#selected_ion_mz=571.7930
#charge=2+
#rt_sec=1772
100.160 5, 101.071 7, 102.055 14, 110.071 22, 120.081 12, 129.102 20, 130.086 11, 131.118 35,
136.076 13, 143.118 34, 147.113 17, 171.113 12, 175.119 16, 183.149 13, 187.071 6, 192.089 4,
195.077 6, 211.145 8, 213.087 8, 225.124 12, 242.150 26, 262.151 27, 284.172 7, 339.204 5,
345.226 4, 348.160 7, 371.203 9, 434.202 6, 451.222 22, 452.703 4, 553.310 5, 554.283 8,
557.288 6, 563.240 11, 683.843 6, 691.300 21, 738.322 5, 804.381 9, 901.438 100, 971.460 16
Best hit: LQPLQEGDSR (firm)
PTMs: none
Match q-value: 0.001
Protein match: Follistatin-related protein 4 (FSTL4, Q6MZW2)
Residues: 159-168
Protein's organism: Homo sapiens
Explained peaks:
101.071 → Q immonium
102.055 → E immonium
175.119 → y1
183.149 → internal-PL-CO
187.071 → internal-EG
211.145 → internal-PL
225.124 → b2-NH3
242.150 → b2
262.151 → y2
339.204 → b3
434.202 → y4
451.222 → y8++
563.240 → y5
691.300 → y6
804.381 → y7
901.438 → y8

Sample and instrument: The sample under study is from Homo sapiens. Peptides were generated by digestion with trypsin. Precursors were fragmented using HCD.